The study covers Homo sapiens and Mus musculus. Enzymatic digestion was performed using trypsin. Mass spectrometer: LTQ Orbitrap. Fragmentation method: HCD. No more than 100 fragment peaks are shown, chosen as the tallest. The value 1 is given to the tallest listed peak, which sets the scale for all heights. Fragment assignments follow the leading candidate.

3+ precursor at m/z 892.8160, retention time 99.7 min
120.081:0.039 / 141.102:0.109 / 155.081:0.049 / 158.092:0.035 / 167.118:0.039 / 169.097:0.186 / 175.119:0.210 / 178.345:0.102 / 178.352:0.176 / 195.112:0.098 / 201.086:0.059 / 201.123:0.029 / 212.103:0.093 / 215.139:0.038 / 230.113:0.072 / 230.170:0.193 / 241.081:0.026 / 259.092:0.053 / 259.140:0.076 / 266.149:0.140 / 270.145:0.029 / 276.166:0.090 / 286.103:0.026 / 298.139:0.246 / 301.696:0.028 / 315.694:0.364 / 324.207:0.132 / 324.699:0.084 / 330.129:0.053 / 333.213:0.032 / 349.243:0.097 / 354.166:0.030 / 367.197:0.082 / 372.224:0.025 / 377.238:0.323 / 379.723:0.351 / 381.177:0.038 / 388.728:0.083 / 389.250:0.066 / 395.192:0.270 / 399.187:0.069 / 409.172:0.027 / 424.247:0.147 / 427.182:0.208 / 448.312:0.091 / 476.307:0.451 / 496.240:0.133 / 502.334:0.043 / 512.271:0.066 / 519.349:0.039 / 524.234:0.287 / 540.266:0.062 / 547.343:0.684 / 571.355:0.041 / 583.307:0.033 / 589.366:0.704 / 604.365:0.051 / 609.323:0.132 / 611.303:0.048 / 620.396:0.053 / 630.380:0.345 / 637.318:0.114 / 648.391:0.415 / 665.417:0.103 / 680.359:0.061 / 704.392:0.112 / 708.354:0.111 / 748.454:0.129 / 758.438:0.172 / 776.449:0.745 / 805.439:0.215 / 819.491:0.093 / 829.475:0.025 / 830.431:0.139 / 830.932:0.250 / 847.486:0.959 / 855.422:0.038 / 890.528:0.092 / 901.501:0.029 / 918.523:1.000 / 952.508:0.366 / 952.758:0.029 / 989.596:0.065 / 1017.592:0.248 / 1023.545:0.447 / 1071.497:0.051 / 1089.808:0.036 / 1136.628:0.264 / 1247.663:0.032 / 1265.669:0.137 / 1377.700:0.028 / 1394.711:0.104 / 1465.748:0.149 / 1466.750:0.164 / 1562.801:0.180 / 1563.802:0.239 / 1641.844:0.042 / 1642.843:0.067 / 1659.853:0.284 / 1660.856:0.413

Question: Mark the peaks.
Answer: y1 +R (175.119), y2 +T (276.166), y3 +I (389.250), y4 +L (502.334), y5 +S (589.366), y6 +D (704.392), y7 +T (805.439), y8 +F (952.508), y9 +A (1023.545), y9^2+ (512.271), y10 +L (1136.628), y11 +E (1265.669), y12 +E (1394.711), y13 +A (1465.748), y14 +P (1562.801), y15 +P (1659.853), y15^2+ (830.431), b1 +(+229.16)-F (377.238), b2 +V (476.307), b3 +A (547.343), b4 +T (648.391), b5 +Q (776.449), b6 +A (847.486), b7 +A (918.523), b8 +V (1017.592), y1-NH3 (158.092), y2-NH3 (259.140), y3-NH3 (372.224), y5-H2O (571.355), y11-H2O (1247.663), y15-H2O (1641.844), y15-NH3 (1642.843), b4-H2O (630.380), b5-H2O (758.438), b6-H2O (829.475), b7-NH3 (901.501), a1 (349.243), a2 (448.312), a3 (519.349), a4 (620.396), a5 (748.454), a6 (819.491), a7 (890.528), a8 (989.596), int. PA-CO (141.102), int. PP-CO (167.118), int. PA (169.097), int. PP (195.112), int. AE (201.086), int. SL (201.123), int. TQ-H2O (212.103), int. IT (215.139), int. TQ (230.113), int. EE-H2O (241.081), int. EE (259.092), int. PPA (266.149), int. PAE (298.139), int. AEE (330.129), int. PPAE (395.192), int. PAEE (427.182), int. PPAEE (524.234), int. PAEEL (540.266), int. PAEELA (611.303), int. PPAEEL (637.318), F immonium (120.081), cleaved tag (230.170), y15^2+ 13C (830.932), y13 13C (1466.750), y14 13C (1563.802), y15 13C (1660.856)

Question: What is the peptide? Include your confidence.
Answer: (+229.16)-FVATQAAVPPAEELAFTDSLITR
Reliability: secure, 99%